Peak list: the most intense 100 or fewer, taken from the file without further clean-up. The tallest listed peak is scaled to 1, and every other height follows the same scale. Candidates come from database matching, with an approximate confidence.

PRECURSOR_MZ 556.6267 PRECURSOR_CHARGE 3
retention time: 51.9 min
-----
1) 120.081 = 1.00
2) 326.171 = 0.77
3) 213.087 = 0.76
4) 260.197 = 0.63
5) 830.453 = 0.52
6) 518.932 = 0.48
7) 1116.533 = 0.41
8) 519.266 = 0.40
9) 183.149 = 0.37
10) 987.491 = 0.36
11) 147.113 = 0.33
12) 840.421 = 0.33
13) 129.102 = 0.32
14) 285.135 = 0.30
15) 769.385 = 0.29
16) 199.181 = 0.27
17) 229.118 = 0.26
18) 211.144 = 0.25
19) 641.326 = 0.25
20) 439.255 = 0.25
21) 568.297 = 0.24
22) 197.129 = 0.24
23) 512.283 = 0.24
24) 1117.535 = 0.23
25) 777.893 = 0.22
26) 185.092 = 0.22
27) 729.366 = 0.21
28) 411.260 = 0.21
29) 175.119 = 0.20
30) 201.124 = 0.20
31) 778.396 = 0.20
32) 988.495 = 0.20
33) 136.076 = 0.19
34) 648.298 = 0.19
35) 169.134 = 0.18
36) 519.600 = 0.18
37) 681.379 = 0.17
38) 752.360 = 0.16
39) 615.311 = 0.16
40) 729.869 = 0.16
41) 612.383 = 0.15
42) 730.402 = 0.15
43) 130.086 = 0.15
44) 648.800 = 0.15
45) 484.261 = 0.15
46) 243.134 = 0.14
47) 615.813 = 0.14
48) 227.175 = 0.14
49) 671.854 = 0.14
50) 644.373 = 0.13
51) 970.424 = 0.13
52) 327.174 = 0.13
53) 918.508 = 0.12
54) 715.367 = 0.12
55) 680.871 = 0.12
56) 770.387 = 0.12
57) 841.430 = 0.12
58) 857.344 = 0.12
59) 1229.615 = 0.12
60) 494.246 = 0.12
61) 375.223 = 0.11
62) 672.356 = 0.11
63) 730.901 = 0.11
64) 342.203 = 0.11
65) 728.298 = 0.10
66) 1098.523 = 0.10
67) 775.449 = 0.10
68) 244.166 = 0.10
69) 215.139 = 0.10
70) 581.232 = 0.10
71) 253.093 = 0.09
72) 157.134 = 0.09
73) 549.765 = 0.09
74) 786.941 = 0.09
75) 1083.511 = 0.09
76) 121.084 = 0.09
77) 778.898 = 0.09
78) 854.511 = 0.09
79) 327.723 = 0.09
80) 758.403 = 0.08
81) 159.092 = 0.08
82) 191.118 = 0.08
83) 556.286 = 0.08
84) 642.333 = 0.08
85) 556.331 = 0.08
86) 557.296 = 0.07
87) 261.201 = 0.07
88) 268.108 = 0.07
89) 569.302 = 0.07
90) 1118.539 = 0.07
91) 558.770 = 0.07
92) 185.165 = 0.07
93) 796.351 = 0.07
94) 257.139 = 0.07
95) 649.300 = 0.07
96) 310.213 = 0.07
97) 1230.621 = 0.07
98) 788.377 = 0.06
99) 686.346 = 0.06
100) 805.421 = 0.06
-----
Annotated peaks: [(120.081, "immonium F"), (121.084, "immonium F isotope"), (129.102, "y1-H2O+"), (130.086, "y1-NH3+"), (147.113, "y1+"), (183.149, "a2+"), (185.092, "internal PD-CO"), (199.181, "internal LI-CO"), (201.124, "internal DL-CO"), (211.144, "b2+"), (213.087, "internal PD"), (215.139, "internal IE-CO"), (227.175, "internal LI"), (229.118, "internal DL"), (243.134, "internal IE"), (253.093, "internal HD"), (260.197, "y2+"), (261.201, "y2+ isotope"), (326.171, "b3+"), (327.174, "b3+ isotope"), (342.203, "internal DLI"), (375.223, "y3+"), (411.260, "a4+"), (439.255, "b4+"), (494.246, "y8++"), (512.283, "y4+"), (518.932, "y13+++"), (519.266, "y13+++ isotope"), (519.600, "y13+++ 2nd isotope"), (549.765, "y9-H2O++"), (558.770, "y9++"), (568.297, "internal PDLIE"), (569.302, "internal PDLIE isotope"), (615.311, "y10++"), (615.813, "y10++ isotope"), (641.326, "y5+"), (642.333, "y5+ isotope"), (671.854, "y11++"), (672.356, "y11++ isotope"), (681.379, "b6+"), (715.367, "internal PDLIEF"), (729.366, "y12++"), (729.869, "y12++ isotope"), (752.360, "y6-NH3+"), (769.385, "y6+"), (770.387, "y6+ isotope"), (777.893, "y13++"), (778.396, "y13++ isotope"), (778.898, "y13++ 2nd isotope"), (840.421, "y7+"), (841.430, "y7+ isotope"), (987.491, "y8+"), (988.495, "y8+ isotope"), (1098.523, "y9-H2O+"), (1116.533, "y9+"), (1117.535, "y9+ isotope"), (1118.539, "y9+ 2nd isotope"), (1229.615, "y10+"), (1230.621, "y10+ isotope")]
Leading candidate: LPDLIEFAQEHDLK
Confidence: 99%
Not ruled out: n/a
Chemical formula: C76H118N18O24
Calculated monoisotopic mass: 1666.8566 Da
Explained intensity: 73%
Bond coverage: 13 of 13
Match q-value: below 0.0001

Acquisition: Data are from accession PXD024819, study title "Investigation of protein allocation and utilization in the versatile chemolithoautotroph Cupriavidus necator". The sample analysed here came from Cupriavidus necator H16. Sample details: strain: H16 (DSM 428); genome: GCA_000009285.2; material: whole cells; setting: chemostat steady state; medium: minimal medium, ammonium limitation (fructose carbon source); dilution rate: 0.20 per hour. Peptides were produced with trypsin as the protease. The instrument was Q Exactive HF, and the fragmentation method was HCD.